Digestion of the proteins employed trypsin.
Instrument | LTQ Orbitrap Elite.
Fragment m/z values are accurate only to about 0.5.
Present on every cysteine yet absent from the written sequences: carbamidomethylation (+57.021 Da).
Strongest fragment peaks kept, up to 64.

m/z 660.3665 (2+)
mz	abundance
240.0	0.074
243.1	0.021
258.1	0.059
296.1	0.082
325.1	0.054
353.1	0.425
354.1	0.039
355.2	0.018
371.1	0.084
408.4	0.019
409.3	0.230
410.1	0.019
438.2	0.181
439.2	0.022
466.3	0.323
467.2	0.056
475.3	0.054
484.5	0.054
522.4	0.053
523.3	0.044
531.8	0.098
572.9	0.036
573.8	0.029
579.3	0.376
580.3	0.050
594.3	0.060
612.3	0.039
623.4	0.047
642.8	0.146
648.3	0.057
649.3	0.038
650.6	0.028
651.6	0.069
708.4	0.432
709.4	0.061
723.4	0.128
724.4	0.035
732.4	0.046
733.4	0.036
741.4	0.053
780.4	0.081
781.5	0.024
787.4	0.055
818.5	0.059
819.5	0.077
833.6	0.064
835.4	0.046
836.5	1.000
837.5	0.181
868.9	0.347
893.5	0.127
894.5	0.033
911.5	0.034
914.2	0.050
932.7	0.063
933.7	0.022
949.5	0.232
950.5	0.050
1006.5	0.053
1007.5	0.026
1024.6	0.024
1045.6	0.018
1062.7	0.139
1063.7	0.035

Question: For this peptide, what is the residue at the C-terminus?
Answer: Residue: arginine (R).

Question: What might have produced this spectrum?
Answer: EQLIQEGLLDR(+6), probability 0.99

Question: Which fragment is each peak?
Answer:
b2-H2O+: 240.0
b2+: 258.1
y2+: 296.1
b3-H2O+: 353.1
b3+: 371.1
y3+: 409.3
y3+ iso1: 410.1
b4-H2O+: 466.3
y8++: 475.3
y4+: 522.4
y9++: 531.8
y5+: 579.3
y5+ iso1: 580.3
b5-H2O+: 594.3
b5+: 612.3
y6+: 708.4
y6+ iso1: 709.4
b6-H2O+: 723.4
b6+: 741.4
b7-H2O+: 780.4
y7-H2O+: 818.5
y7-NH3+: 819.5
y7+: 836.5
y7+ iso1: 837.5
b8-H2O+: 893.5
b8+: 911.5
y8+: 949.5
y8+ iso1: 950.5
b9-H2O+: 1006.5
b9+: 1024.6
y9-NH3+: 1045.6
y9+: 1062.7
y9+ iso1: 1063.7

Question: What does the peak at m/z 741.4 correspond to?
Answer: The ion at m/z 741.4 is b6+, corresponding to the first 6 residues (EQLIQE), charge 1+.

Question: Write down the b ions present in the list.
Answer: b2, b3, b5, b6, b8 and b9.